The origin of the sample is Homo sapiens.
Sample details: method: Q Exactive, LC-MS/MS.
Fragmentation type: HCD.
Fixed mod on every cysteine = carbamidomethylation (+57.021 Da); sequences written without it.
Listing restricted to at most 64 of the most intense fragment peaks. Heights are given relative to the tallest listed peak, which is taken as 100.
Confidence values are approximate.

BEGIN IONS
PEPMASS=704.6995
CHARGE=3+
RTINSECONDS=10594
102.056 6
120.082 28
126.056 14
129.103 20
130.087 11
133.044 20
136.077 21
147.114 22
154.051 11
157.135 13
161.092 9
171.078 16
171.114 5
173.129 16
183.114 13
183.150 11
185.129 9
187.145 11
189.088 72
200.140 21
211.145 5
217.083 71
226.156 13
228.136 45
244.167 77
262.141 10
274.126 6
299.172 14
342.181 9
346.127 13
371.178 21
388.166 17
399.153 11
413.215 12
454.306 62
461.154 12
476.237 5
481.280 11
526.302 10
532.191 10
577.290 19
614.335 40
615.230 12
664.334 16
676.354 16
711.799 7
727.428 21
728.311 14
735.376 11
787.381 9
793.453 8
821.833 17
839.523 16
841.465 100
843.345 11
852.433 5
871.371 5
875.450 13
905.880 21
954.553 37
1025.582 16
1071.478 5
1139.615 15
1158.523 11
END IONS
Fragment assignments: 102.06 imm. E, 129.10 y1-H2O, 130.09 y1-NH3, 133.04 imm. C(cam), 147.11 y1, 157.14 int(AI-CO), 183.15 int(PL-CO), 185.13 int(AI), 189.09 a2, 200.14 int(LN-CO), 211.15 int(PL), 217.08 b2, 226.16 y2-H2O, 228.14 int(LN), 244.17 y2, 274.13 int(LC), 299.17 int(LNA), 342.18 int(NLN), 346.13 b3, 371.18 int(LCP), 388.17 int(NLC), 413.22 int(NLNA), 454.31 y4, 461.15 b4, 532.19 b5, 614.34 y5, 615.23 b6-H2O, 727.43 y6, 728.31 b7-H2O, 841.47 y7, 843.35 b8-NH3, 954.55 y8, 1025.58 y9, 1158.52 b11
First choice: SEEDATLNLNAINLCPLPK
Confidence: 99%
Modifications: only the fixed ones | Precursor mass error: +9.4 ppm | Explained intensity: 70% | Bonds covered: 12 of 18 | Taxon: Homo sapiens | Residues whose order the peaks leave open: S1-E2, T6-N10, P16-L17